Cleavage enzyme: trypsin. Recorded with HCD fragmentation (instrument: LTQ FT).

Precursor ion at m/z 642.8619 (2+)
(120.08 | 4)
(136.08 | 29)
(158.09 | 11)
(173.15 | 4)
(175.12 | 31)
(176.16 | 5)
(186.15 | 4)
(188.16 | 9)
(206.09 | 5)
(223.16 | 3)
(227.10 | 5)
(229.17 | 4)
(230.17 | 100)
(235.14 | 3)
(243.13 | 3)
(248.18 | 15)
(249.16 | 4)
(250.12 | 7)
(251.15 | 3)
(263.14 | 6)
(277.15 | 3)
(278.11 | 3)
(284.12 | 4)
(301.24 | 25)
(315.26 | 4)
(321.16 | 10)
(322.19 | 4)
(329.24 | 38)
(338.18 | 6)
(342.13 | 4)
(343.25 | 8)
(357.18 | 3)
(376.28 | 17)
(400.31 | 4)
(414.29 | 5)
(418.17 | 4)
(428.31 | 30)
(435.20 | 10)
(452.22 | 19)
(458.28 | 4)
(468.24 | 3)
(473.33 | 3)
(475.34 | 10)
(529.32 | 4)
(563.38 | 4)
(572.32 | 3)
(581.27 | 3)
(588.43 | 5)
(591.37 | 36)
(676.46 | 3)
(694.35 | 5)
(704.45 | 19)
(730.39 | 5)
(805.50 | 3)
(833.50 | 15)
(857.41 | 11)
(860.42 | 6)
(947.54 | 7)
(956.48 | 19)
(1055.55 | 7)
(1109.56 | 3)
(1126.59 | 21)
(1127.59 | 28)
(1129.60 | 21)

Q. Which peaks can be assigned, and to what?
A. 136.08 = Y immonium, 158.09 = y1-NH3+, 175.12 = y1+, 230.17 = whole tag, 235.14 = internal-VY-CO, 243.13 = internal-LE, 249.16 = internal-YL-CO, 250.12 = internal-NY-CO, 263.14 = internal-VY, 277.15 = internal-YL, 278.11 = internal-NY, 301.24 = a1+, 321.16 = y2-NH3+, 329.24 = b1+, 338.18 = y2+, 357.18 = internal-LEN, 400.31 = a2+, 428.31 = b2+, 435.20 = y3-NH3+, 452.22 = y3+, 563.38 = a3+, 581.27 = y4+, 591.37 = b3+, 676.46 = a4+, 694.35 = y5+, 704.45 = b4+, 805.50 = a5+, 833.50 = b5+, 857.41 = y6+, 947.54 = b6+, 956.48 = y7+

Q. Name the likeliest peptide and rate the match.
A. (+229.16)-VVYLENYR
Assignment confidence: very high